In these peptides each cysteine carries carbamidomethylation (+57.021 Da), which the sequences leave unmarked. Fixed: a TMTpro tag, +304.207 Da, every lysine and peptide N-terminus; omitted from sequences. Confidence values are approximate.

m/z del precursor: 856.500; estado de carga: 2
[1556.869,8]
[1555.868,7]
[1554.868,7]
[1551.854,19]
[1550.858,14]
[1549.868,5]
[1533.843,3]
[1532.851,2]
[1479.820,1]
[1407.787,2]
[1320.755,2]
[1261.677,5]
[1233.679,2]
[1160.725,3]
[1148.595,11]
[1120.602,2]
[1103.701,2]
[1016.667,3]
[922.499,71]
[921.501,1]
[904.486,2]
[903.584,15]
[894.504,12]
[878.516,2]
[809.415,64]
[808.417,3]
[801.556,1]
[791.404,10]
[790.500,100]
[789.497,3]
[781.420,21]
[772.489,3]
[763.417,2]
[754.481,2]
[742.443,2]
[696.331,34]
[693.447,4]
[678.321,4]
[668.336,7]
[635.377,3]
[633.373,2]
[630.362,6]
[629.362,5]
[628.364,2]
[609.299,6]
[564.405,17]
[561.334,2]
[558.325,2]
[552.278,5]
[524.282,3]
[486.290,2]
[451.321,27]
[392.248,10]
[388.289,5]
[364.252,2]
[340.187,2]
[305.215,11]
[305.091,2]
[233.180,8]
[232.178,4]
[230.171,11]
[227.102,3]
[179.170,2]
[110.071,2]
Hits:
1. SCGSLLPELK, probability 99%
Chemical formula: C63[13C]14H132N14[15N]4O22S | Explained intensity: 77% | Bonds covered: 9 of 9 | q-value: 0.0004 | From protein: Leucine-rich PPR motif-containing protein, mitochondrial (LRPPRC, P42704) | Protein positions: 129-138 | Protein's organism: Homo sapiens | Observed mass: 1710.985 Da | Order taken from the database: none
Labelled peaks:
[1556.869,8] (n/a)
[1555.868,7] (n/a)
[1554.868,7] (n/a)
[1551.854,19] (n/a)
[1550.858,14] (n/a)
[1549.868,5] (n/a)
[1533.843,3] (n/a)
[1532.851,2] (n/a)
[1479.820,1] (n/a)
[1407.787,2] (n/a)
[1320.755,2] (y9)
[1261.677,5] (b9)
[1233.679,2] (a9)
[1160.725,3] (y8)
[1148.595,11] (b8)
[1120.602,2] (a8)
[1103.701,2] (y7)
[1016.667,3] (y6)
[922.499,71] (b6)
[921.501,1] (n/a)
[904.486,2] (b6-H2O)
[903.584,15] (y5)
[894.504,12] (a6)
[878.516,2] (n/a)
[809.415,64] (b5)
[808.417,3] (n/a)
[801.556,1] (n/a)
[791.404,10] (b5-H2O)
[790.500,100] (y4)
[789.497,3] (n/a)
[781.420,21] (a5)
[772.489,3] (y4-H2O)
[763.417,2] (n/a)
[754.481,2] (n/a)
[742.443,2] (n/a)
[696.331,34] (b4)
[693.447,4] (y3)
[678.321,4] (b4-H2O)
[668.336,7] (a4)
[635.377,3] (n/a)
[633.373,2] (n/a)
[630.362,6] (n/a)
[629.362,5] (n/a)
[628.364,2] (n/a)
[609.299,6] (b3)
[564.405,17] (y2)
[561.334,2] (n/a)
[558.325,2] (n/a)
[552.278,5] (b2)
[524.282,3] (a2)
[486.290,2] (n/a)
[451.321,27] (y1)
[392.248,10] (b1)
[388.289,5] (n/a)
[364.252,2] (a1)
[340.187,2] (LPE internal)
[305.215,11] (tag ion)
[305.091,2] (CGS internal)
[233.180,8] (n/a)
[232.178,4] (n/a)
[230.171,11] (n/a)
[227.102,3] (PE internal)
[179.170,2] (n/a)
[110.071,2] (n/a)

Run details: The material is from Homo sapiens. Sample conditions: material: cells. Peptides were produced with trypsin as the protease. Fragmentation type: HCD.